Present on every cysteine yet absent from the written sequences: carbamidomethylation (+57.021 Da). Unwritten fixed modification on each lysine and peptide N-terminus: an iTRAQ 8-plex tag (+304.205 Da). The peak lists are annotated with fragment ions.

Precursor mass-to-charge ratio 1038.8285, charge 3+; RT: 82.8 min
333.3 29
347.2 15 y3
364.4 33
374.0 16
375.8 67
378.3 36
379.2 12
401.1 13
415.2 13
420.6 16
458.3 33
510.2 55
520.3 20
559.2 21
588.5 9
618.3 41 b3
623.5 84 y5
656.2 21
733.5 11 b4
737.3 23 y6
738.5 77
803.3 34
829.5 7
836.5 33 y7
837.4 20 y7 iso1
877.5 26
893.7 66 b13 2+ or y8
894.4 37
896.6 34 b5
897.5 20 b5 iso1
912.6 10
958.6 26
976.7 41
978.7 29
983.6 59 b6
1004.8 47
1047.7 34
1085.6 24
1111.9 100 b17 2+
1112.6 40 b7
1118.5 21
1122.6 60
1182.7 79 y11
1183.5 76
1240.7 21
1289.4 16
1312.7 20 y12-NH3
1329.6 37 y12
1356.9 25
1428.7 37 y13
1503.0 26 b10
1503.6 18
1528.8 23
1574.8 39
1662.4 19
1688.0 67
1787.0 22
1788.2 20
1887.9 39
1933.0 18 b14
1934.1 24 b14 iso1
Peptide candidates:
#1 DVVDYSEENFAIVFAAM[Oxidation]GVNM[Oxidation]ETAR (confidence 99%)
Modified residues: oxidation on M17 and oxidation on M21; Theoretical neutral mass: 3113.4629 Da; Mass error: +0.3 ppm; Intensity explained: 39%; Bonds covered: 14 of 24; Observed mass: 3113.464 Da

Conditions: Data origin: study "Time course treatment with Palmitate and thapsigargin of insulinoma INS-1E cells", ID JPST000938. Taxon: Rattus rattus. The proteins underwent trypsin digestion. Mass spectrometer: LTQ Orbitrap Velos. Fragmentation method: CID. Fragment masses are of low resolution, good to about 0.5 m/z.